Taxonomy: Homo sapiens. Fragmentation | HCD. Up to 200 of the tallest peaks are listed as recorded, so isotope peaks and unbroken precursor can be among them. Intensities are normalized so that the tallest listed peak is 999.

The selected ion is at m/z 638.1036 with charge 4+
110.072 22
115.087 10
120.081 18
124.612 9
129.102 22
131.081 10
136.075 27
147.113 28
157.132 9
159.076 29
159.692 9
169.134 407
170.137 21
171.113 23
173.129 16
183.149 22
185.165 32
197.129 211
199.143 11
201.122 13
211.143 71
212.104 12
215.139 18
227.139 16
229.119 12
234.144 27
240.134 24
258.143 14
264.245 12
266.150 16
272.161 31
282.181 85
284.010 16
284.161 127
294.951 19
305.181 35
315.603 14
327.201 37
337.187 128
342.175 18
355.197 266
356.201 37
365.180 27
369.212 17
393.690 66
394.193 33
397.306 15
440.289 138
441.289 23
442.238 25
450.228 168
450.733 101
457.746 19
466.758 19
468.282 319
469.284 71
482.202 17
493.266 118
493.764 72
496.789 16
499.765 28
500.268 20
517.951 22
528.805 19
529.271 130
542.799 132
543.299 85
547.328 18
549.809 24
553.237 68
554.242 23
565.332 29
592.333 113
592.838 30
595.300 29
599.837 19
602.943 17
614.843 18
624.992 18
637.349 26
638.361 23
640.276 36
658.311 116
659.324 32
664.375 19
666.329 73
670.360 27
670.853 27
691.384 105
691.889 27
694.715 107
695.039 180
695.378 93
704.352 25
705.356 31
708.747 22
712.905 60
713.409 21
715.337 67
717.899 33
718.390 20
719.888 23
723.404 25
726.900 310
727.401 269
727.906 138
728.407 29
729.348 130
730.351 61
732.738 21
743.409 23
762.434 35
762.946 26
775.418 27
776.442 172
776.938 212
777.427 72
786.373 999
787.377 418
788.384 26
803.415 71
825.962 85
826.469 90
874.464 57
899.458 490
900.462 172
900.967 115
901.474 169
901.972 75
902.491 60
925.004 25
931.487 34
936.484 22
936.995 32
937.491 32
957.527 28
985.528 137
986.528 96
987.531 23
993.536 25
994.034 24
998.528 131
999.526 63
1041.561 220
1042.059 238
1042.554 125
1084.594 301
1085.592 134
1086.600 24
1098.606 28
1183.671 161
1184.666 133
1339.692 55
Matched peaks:
147.113: y1
234.144: y2
305.181: y3
442.238: y4
529.271: y5
658.311: y6
729.348: y7
365.180: y7++
786.373: y8
393.690: y8++
899.458: y9
450.228: y9++
998.528: y10
499.765: y10++
1339.692: y15
670.360: y15++
936.484: y20++
1041.561: y22++
694.715: y22+++
197.129: b2
284.161: b3
355.197: b4
468.282: b5
565.332: b6
691.384: b15++
726.900: b16++
776.442: b17++
825.962: b18++
129.102: y1-H2O
266.150: b3-H2O
337.187: b4-H2O
547.328: b6-H2O
717.899: b16-H2O++
718.390: b16-NH3++
169.134: a2
327.201: a4
440.289: a5
131.081: SA-CO internal
159.076: SA internal
171.113: LG internal
183.149: LP-CO internal
199.143: VV internal
211.143: LP internal
212.104: PN internal
240.134: VSA-H2O internal
258.143: VSA internal
272.161: SAL internal
282.181: ALP internal
369.212: SALP internal
110.072: Imm-H
170.137: a2 M+1
356.201: b4 M+1
394.193: y8++ M+1
441.289: a5 M+1
450.733: y9++ M+1
469.284: b5 M+1
500.268: y10++ M+1
691.889: b15++ M+1
727.401: b16++ M+1
727.906: b16++ M+2
728.407: b16++ M+3
730.351: y7 M+1
776.938: b17++ M+1
787.377: y8 M+1
788.384: y8 M+2
826.469: b18++ M+1
900.462: y9 M+1
999.526: y10 M+1
1042.059: y22++ M+1
1042.554: y22++ M+2
Possible sequences:
- PVSALPLAPNHLGGGAVVLGAESHASK (99%)
Modifications: none
Calculated mass: 2548.3762 Da
Error: +3.6 ppm
Intensity explained: 67%
Organism: Homo sapiens
Measured neutral mass: 2548.385 Da